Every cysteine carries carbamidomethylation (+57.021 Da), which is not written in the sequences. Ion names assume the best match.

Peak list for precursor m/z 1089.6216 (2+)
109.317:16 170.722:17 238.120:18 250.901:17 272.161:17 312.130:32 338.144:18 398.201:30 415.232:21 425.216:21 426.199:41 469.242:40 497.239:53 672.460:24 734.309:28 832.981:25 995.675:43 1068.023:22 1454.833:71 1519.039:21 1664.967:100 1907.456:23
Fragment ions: 1664.967: y15 | 1454.833: y13 | 995.675: y9 | 312.130: b4-H2O | 832.981: y15(2+) | 672.460: y6
Shortlist:
1. GNSALAPITDENPLIIISVLK (60%)
Observed mass: 2177.229 Da

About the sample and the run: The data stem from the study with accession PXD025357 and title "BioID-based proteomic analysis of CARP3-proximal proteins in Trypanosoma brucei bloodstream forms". The sample derives from Trypanosoma brucei. Conditions of this sample: material: cells; time: bloodstream form. Protein cleavage by trypsin. Recorded on Q Exactive. Fragments with a clear isotope pattern were recalculated as singly charged ions.